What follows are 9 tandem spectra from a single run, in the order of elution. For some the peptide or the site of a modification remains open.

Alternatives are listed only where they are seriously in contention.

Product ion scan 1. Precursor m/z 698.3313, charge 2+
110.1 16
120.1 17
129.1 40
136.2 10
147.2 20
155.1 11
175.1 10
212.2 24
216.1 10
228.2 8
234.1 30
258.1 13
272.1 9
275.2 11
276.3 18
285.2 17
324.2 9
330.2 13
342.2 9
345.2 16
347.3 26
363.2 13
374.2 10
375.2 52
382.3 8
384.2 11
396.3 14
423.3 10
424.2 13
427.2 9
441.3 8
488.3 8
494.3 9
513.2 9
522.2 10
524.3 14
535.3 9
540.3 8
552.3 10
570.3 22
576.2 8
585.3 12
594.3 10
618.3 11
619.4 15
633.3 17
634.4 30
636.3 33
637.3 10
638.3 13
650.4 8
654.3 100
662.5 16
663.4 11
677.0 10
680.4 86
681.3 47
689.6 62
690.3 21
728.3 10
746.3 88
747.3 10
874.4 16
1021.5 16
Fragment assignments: 120.1 is Imm-F; 129.1 is y1-H2O; 136.2 is Imm-Y; 147.2 is y1; 155.1 is b1; 212.2 is b2; 216.1 is y2-H2O; 234.1 is y2; 345.2 is y3-H2O; 363.2 is y3; 374.2 is b6^2 or y7^2; 375.2 is b3; 494.3 is a4; 522.2 is b4; 535.3 is y5; 633.3 is b5-NH3; 650.4 is b5; 689.6 is p-H2O^2; 728.3 is y7-H2O; 746.3 is y7; 874.4 is y8; 1021.5 is y9
Suggested sequence: [+26.0157]-QGYFKPNGDESK
Confidence: 90%
Alternatives: -
Calculated monoisotopic mass: 1394.6466 Da
Error: +1.0 ppm
Observed mass: 1394.648 Da
Residues whose order the peaks leave open: P6-N7, G8-D9

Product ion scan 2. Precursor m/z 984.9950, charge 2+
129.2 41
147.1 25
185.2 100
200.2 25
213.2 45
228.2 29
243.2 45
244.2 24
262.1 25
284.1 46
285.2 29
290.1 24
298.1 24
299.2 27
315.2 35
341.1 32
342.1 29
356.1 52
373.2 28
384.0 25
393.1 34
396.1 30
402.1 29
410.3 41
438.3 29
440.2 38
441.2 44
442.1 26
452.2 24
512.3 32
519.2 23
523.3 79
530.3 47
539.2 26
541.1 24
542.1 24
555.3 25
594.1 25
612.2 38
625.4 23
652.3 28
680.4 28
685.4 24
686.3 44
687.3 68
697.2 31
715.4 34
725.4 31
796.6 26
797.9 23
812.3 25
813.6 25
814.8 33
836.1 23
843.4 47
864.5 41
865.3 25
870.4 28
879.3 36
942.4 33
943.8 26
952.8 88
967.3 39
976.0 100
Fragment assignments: 129.2 is y1-H2O; 147.1 is y1; 185.2 is a2; 213.2 is b2; 262.1 is y2; 284.1 is b3; 341.1 is b4; 393.1 is y3; 438.3 is b5-NH3; 530.3 is y4; 652.3 is b7-NH3; 715.4 is y5; 814.8 is y13^2; 843.4 is y6; 942.4 is y7; 976.0 is p-H2O^2
Suggested sequence: VIAGNLTDNEVQK[+57.0215]HMDK
Confidence: 75%
Alternatives: -
Observed mass: 1967.975 Da

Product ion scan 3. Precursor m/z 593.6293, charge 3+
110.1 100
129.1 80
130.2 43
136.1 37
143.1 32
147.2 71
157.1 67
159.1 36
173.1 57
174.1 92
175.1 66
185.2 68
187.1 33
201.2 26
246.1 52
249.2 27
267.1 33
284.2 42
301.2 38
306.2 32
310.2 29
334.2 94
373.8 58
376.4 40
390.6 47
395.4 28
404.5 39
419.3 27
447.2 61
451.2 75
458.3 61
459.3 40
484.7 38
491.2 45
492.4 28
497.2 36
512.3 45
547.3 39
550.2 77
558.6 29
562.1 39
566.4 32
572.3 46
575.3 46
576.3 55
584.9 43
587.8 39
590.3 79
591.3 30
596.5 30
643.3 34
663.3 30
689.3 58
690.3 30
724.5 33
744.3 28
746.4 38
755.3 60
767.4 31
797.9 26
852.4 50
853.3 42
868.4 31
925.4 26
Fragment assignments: 110.1 is Imm-H; 129.1 is y1-H2O; 147.2 is y1; 157.1 is a2; 246.1 is y2; 451.2 is b4; 512.3 is y4; 550.2 is b5; 558.6 is y9^2; 587.8 is p-H2O^3; 663.3 is b6; 755.3 is y6; 767.4 is b13^2; 797.9 is y13^2; 868.4 is y7
Suggested sequence: [+26.0157]-SAEHVLTM[+15.9949]LNEHEVK
Confidence: 80%
Alternatives: -
Observed mass: 1777.866 Da

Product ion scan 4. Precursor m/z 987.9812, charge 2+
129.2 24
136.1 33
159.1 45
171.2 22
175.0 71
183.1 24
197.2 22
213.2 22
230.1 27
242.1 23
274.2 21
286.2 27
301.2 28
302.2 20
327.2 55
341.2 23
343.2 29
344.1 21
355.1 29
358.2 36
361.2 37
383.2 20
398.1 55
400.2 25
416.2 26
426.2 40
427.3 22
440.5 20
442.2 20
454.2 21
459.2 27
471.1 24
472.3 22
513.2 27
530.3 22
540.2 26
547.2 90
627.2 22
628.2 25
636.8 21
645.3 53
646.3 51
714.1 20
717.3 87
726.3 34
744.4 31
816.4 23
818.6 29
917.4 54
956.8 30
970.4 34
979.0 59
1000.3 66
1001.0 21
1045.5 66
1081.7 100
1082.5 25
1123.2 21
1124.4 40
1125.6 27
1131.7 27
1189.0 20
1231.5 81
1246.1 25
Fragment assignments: 159.1 is Imm-W; 171.2 is b2; 175.0 is y1; 230.1 is a3; 274.2 is y2; 327.2 is b4-H2O; 343.2 is y3-H2O; 361.2 is y3; 398.1 is b5-H2O; 416.2 is b5; 459.2 is y9^2; 513.2 is b6-NH3; 530.3 is b6; 547.2 is y5; 627.2 is b7-H2O; 628.2 is b7-NH3 or y6-H2O; 645.3 is b7; 646.3 is y6; 717.3 is y7; 726.3 is b8-H2O; 744.4 is b8; 816.4 is y8; 917.4 is y9; 979.0 is p-H2O^2; 1045.5 is y10; 1231.5 is y11
Suggested sequence: [+42.0106]-AGSSANDVWQTVAVGESVR
Confidence: 80%
Alternatives: -
Observed mass: 1973.948 Da

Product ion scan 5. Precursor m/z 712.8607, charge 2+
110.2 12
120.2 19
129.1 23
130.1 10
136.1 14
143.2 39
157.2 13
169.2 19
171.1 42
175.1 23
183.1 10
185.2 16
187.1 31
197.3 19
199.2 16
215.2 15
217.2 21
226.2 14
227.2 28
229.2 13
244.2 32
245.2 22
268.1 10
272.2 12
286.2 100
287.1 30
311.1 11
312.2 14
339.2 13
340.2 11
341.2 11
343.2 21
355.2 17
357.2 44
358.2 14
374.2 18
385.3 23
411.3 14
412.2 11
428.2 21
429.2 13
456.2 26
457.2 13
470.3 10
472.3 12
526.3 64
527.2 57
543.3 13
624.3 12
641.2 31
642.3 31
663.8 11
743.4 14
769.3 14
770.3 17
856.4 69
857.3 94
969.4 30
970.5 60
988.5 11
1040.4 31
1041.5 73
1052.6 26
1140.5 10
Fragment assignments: 120.2 is Imm-F; 143.2 is a2; 157.2 is y1-H2O; 171.1 is b2; 175.1 is y1; 268.1 is b3-H2O; 286.2 is b3; 357.2 is a4; 385.3 is b4; 428.2 is a5; 456.2 is b5; 526.3 is y4; 624.3 is y5-NH3; 641.2 is y5; 769.3 is y6; 856.4 is y7; 969.4 is y8; 1040.4 is y9
Suggested sequence: GLDVAISQN[+0.9840]GFFR
Confidence: 90%
Alternatives: -
Calculated monoisotopic mass: 1423.7096 Da
Error: -1.9 ppm
Observed mass: 1423.707 Da
Residues whose order the peaks leave open: G1-L2, G10-F12

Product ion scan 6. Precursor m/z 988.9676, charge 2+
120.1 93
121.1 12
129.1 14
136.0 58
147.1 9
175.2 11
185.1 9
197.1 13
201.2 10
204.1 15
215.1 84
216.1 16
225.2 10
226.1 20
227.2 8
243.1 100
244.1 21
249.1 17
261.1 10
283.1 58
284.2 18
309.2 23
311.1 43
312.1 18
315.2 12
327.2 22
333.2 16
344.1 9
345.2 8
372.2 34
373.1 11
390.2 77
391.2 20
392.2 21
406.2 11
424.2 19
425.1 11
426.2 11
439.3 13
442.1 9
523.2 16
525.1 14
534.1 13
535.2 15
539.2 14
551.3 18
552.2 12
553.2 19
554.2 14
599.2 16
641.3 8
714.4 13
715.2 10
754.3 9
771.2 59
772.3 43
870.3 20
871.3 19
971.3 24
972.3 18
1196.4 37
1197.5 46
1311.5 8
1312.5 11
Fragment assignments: 120.1 is Imm-F; 136.0 is Imm-Y; 147.1 is y1; 204.1 is y2; 215.1 is a2; 243.1 is b2; 315.2 is y3-H2O; 333.2 is y3; 372.2 is b3-H2O; 373.1 is b3-H2O M+1; 390.2 is b3; 391.2 is b3 M+1; 525.1 is a4; 534.1 is y4-NH3; 535.2 is b4-H2O; 551.3 is y4; 553.2 is b4; 714.4 is y5; 771.2 is y6; 870.3 is y7; 971.3 is y8; 972.3 is y8 M+1; 1196.4 is y10; 1311.5 is y11
Suggested sequence: EIFYIDPQTVGYW[+31.9898]EGK
Confidence: 90%
Alternatives: -
Calculated monoisotopic mass: 1975.9204 Da
Error: +0.1 ppm
From protein: Putative endodeoxyribonuclease (SPN3US_0206, G5DEU9)
Observed mass: 1975.921 Da
Residues whose order the peaks leave open: E1-I2, P7-Q8

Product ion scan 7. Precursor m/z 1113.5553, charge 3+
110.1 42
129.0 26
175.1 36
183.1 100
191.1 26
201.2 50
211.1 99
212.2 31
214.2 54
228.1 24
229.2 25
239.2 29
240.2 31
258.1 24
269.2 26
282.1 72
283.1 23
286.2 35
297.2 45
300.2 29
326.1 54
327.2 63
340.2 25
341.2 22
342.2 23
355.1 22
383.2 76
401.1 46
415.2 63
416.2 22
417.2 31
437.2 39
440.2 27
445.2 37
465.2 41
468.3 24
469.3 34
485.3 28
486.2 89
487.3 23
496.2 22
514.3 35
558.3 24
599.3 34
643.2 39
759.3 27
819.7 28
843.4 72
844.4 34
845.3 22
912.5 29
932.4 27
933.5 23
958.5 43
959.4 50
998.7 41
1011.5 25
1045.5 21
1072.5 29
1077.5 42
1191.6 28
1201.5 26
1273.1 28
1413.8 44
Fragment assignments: 175.1 is y1; 201.2 is a2; 211.1 is b2-H2O; 229.2 is b2; 326.1 is b3-H2O; 383.2 is b4-H2O; 401.1 is b4; 468.3 is y3-NH3; 485.3 is y3; 496.2 is b5-H2O; 514.3 is b5; 643.2 is y5; 819.7 is y14^2; 843.4 is y7; 844.4 is y7 M+1; 958.5 is y8 or b9; 1077.5 is y20^2; 1191.6 is y22^2 or b23^2; 1273.1 is y23^2
Suggested sequence: EVN[+0.9840]GLPLAYLDSAASAQKPNQVIDAESAFYR
Confidence: 90%
Alternatives: -
Calculated monoisotopic mass: 3337.6467 Da
Error: -0.8 ppm
Observed mass: 3337.644 Da
Residues whose order the peaks leave open: E1-V2, N3-G4, P6-A8, Y9-D11, S12-Q17, K18-D24, A25-E26, S27-A28, F29-Y30

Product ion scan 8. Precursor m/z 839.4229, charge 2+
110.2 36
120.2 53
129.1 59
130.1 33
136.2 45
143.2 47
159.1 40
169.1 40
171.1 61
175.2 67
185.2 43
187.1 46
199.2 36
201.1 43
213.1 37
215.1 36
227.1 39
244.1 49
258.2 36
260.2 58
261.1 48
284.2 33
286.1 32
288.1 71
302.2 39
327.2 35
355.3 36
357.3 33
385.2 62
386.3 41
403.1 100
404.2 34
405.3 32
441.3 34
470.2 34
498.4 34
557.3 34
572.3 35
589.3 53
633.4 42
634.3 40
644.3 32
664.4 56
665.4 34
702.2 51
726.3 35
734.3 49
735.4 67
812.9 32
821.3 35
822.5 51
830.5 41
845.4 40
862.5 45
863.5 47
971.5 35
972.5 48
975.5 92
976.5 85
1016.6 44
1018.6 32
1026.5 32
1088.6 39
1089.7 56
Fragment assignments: 159.1 is Imm-W; 260.2 is a2; 288.1 is b2; 403.1 is b3; 404.2 is b3 M+1; 589.3 is b4; 633.4 is y5; 734.3 is y6; 862.5 is y7; 975.5 is y8; 1088.6 is y9
Suggested sequence: TWDWILQTLDTER as its M+1 isotope
Confidence: 99%
Alternatives: -
Calculated monoisotopic mass: 1675.8206 Da
From protein: Uncharacterized protein (SPN3US_0169, G5DER2)
Observed mass: 1676.831 Da (M+1 peak)
Residues whose order the peaks leave open: T1-W2, L9-R13

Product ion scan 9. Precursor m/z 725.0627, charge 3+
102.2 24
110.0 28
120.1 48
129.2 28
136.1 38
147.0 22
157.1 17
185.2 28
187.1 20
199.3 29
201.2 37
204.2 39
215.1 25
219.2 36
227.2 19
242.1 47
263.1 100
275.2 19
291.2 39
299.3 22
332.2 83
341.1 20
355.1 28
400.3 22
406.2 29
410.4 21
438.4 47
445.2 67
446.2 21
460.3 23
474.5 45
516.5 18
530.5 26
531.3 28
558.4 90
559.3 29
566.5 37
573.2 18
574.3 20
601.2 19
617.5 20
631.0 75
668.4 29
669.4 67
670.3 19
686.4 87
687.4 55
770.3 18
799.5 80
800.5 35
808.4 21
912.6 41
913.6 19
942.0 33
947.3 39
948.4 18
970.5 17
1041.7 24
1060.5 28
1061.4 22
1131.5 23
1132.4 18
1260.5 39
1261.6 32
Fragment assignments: 157.1 is y1-H2O; 332.2 is y2 or b3; 445.2 is b4 or y3; 558.4 is b5; 559.3 is b5 M+1; 574.3 is y4; 631.0 is y11^2; 669.4 is b6-H2O; 670.3 is b6-H2O M+1; 686.4 is y5-NH3; 808.4 is y14^2; 912.6 is b17-H2O^2 or y16-H2O^2; 1060.5 is y9; 1061.4 is y9 M+1
Suggested sequence: ETTLIELLSINGVSEEIR[+0.9840]R
Confidence: 25%
Alternatives: ETTLIELLSIN[+0.9840]GVSEEIRR [10%]
The doubt is over which residue is modified.
Observed mass: 2172.166 Da

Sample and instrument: Sampled organism(s): Salmonella phage SPN3US. Sample details: material: cells; medium: M9CA medium with glucose. Proteins were digested with trypsin. Spectra from Orbitrap Fusion Lumos. Low-resolution MS/MS; allow 0.5 m/z on fragment masses.